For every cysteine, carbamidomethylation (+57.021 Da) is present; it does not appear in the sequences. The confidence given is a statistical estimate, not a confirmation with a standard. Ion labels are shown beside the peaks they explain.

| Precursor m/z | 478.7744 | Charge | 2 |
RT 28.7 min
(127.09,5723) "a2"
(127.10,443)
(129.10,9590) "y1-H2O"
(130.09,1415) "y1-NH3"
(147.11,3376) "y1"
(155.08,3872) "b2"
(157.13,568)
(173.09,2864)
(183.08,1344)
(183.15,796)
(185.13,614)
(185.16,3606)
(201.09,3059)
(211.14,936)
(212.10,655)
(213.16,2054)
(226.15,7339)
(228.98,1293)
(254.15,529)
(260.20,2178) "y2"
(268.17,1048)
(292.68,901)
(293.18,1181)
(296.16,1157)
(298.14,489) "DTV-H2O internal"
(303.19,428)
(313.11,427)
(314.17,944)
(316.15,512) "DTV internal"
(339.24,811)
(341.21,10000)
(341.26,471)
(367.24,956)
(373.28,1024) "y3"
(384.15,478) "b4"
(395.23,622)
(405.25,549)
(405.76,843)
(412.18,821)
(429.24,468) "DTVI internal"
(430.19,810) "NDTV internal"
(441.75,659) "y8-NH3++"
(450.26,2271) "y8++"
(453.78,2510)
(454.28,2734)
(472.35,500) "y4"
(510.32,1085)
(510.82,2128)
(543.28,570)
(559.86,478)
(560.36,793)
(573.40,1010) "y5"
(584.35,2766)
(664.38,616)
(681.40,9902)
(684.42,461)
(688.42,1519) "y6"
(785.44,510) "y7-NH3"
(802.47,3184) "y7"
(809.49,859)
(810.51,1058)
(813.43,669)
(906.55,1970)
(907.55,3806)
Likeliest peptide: GPNDTVIIK (0.99)
PTMs: none
Elemental formula: C42H73N11O14
Calculated monoisotopic mass: 955.5338 Da
Bond coverage: 8 of 8
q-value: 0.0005
Precursor neutral mass: 955.534 Da
Probable co-eluting peptide: EAIVLPKPPSKPR [z=3] - 201.09 b2, 314.17 b3, 584.35 y5, 681.40 y6, 809.49 y7, 906.55 y8

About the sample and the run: Digest: trypsin. The mass spectrometer used was Orbitrap Exploris 480, with HCD as the fragmentation method.